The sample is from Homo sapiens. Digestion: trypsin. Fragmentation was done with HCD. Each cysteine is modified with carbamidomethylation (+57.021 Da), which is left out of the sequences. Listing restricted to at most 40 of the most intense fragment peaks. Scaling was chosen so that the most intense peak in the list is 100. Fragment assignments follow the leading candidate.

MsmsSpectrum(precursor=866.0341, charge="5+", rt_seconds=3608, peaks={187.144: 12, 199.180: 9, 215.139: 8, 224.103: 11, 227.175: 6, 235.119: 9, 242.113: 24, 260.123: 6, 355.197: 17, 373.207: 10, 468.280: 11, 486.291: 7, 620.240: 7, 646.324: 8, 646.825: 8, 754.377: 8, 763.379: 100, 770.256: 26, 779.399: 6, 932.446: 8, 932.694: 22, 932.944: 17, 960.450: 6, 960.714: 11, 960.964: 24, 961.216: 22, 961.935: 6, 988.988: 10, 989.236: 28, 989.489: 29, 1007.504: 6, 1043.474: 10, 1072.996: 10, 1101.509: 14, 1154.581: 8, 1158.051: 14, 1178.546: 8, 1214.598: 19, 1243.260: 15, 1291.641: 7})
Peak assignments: {"779.399": "y7", "1007.504": "y9 +LD", "1154.581": "y10 +F", "1291.641": "y11 +H", "646.324": "y11^2", "763.379": "y13^2 +PH", "1072.996": "y18^2", "1178.546": "y20^2 +PN", "260.123": "b3 +GTT", "373.207": "b4 +I", "486.291": "b5 +L", "754.377": "y13-H2O^2", "242.113": "b3-H2O", "355.197": "b4-H2O", "468.280": "b5-H2O", "187.144": "int(TI-CO)", "199.180": "int(IL-CO)", "215.139": "int(TI)", "227.175": "int(IL)", "235.119": "int(PH)", "620.240": "int(PEMFD)", "646.825": "y11^2 isotope"}
Rank 1: GTTILISLTSVLHDNKEFPNPEMFDPHHFLDEGGNFKK at M+1 (prob. 85%) or something unlisted (prob. 15%)
Chemical formula: C196H294N50O59S
Matched intensity: 50%
Measured neutral mass: 4325.134 Da (M+1 peak)
Stretches of unproven order: G1-T3, I6-F18, P19-N20, P21-D25, P26-H27, L30-D31, E32-K38